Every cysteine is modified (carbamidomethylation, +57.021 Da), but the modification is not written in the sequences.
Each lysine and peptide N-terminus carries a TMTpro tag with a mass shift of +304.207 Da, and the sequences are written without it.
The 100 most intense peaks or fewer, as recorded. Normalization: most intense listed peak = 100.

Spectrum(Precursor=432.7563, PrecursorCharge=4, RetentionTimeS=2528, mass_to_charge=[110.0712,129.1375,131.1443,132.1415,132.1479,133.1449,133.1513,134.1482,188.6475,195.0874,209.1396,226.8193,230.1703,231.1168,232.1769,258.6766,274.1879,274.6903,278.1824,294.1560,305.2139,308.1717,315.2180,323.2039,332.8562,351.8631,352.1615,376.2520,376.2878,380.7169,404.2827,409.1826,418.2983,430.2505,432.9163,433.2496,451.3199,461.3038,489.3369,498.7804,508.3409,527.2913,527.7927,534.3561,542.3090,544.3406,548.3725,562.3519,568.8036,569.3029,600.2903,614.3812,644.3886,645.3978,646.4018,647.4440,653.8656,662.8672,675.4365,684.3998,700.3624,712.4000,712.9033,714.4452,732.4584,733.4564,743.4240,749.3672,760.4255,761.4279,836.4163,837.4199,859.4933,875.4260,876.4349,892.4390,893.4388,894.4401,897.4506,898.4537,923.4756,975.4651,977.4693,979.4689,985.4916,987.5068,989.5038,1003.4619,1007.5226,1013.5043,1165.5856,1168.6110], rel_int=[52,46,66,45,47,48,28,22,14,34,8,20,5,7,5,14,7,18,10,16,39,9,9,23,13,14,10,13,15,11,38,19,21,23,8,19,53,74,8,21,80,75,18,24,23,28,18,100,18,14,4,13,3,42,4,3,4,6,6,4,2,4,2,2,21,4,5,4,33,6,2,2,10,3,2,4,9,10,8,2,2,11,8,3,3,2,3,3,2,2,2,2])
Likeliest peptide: VGTIGHVDHGK 99%
Modifications: only the fixed ones | Elemental formula: C64[13C]14H128N18[15N]4O21 | Theoretical neutral mass: 1726.9975 Da | Precursor error: -0.8 ppm | Residues whose order the peaks leave open: none
Matched peaks: y1+ +K = 451.3199, y2+ +G = 508.3409, y3+ +H = 645.3978, y3++ = 323.2039, y4+ +D = 760.4255, y4++ = 380.7169, y5+ +V = 859.4933, y5++ = 430.2505, y6++ +H = 498.7804, y6+++ = 332.8562, y7++ +G = 527.2913, y7+++ = 351.8631, y10++ +GTI = 662.8672, b1+ +V = 404.2827, b2+ +G = 461.3038, b3+ +T = 562.3519, b4+ +I = 675.4365, b5+ +G = 732.4584, b8++ +HVD = 542.3090, y10-H2O++ = 653.8656, b3-H2O+ = 544.3406, b5-H2O+ = 714.4452, a1+ = 376.2878, a3+ = 534.3561, a4+ = 647.4440, internal GH = 195.0874, internal GHV = 294.1560, internal IGH = 308.1717, internal HVD = 352.1615, internal GHVD = 409.1826, immonium H = 110.0712, whole tag = 305.2139, tag reporter = 129.1375, tag reporter = 131.1443, tag reporter = 132.1415, tag reporter = 132.1479, tag reporter = 133.1449, tag reporter = 133.1513, tag reporter = 134.1482, y7++ 13C = 527.7927, y3+ 13C = 646.4018, b5+ 13C = 733.4564, y4+ 13C = 761.4279

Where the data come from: The digesting enzyme was trypsin. What were the spectra measured on? Orbitrap Fusion Lumos.